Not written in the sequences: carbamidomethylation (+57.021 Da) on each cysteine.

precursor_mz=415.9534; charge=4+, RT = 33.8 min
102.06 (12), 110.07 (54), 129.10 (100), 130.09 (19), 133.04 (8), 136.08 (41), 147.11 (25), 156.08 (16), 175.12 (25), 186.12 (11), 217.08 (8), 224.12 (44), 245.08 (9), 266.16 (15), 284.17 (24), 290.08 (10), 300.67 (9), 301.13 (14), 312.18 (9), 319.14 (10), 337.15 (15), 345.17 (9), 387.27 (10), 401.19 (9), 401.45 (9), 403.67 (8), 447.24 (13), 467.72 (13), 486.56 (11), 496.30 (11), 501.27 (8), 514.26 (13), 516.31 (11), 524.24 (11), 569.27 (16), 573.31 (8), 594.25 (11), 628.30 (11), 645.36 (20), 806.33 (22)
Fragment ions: 147.11 [y1 +K] | 284.17 [y2 +H] | 447.24 [y3 +Y] | 224.12 [y3^2+] | 806.33 [y6 +DED] | 403.67 [y6^2+] | 467.72 [y7^2+ +K] | 345.17 [y8^3+ +V] | 628.30 [b5] | 129.10 [y1-18] | 130.09 [y1-17] | 266.16 [y2-18] | 337.15 [y5-18^2+] | 186.12 [a2] | 217.08 [DE-28 internal] | 245.08 [DE internal] | 301.13 [YH internal] | 514.26 [VREE internal] | 102.06 [imm(E)] | 110.07 [imm(H)] | 136.08 [imm(Y)]
Top candidate: NVREEVKDEDYHK
Match confidence: 0.99
Modifications: none; Calculated mass: 1659.7853 Da; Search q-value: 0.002; Measured neutral mass: 1659.784 Da; Stretches of unproven order: N1-E5, D8-D10

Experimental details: Proteolytic enzyme: trypsin.